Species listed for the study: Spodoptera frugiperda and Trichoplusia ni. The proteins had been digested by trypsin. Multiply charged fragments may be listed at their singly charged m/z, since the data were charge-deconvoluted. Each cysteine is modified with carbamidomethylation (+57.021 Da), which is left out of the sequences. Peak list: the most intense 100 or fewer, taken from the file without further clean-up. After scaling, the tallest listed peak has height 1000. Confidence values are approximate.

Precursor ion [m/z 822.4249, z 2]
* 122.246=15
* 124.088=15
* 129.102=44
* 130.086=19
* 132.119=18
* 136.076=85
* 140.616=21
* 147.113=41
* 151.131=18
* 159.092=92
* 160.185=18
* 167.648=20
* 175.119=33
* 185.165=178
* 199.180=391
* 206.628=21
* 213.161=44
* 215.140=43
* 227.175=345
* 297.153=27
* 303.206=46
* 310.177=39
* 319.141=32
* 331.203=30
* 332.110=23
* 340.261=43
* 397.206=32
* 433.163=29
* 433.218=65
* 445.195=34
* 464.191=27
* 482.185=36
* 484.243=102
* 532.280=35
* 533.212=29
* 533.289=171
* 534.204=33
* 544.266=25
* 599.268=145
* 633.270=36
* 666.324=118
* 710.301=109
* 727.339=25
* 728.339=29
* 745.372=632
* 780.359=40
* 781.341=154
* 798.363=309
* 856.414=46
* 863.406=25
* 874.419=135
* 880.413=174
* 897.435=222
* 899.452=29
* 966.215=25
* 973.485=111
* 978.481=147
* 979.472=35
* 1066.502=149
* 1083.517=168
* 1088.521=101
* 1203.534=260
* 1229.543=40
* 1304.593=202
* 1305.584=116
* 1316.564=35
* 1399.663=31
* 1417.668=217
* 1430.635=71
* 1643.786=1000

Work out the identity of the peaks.
ion	m/z
y1	147.11
y5	533.29
y7	745.37
y8	874.42
y9	973.49
y10	1088.52
y11	1203.53
y12	1304.59
y13	1417.67
b2	227.18
b3	340.26
y1-H2O	129.10
y1-NH3	130.09
y7-NH3	728.34
y8-H2O	856.41
y13-H2O	1399.66
a2	199.18
TDD internal	332.11
LTDD internal	445.20
PDGTEV internal	599.27

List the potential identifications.
LILTDDVEPDGTEVK
Chance of being right: 0.99

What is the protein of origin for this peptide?
Uncharacterized protein LOC113492127 isoform X1 (LOC113492127, A0A7E5VAF0, Trichoplusia ni), residues 3066 to 3080.

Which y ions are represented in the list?
y1, y5, y7, y8, y9, y10, y11, y12 and y13.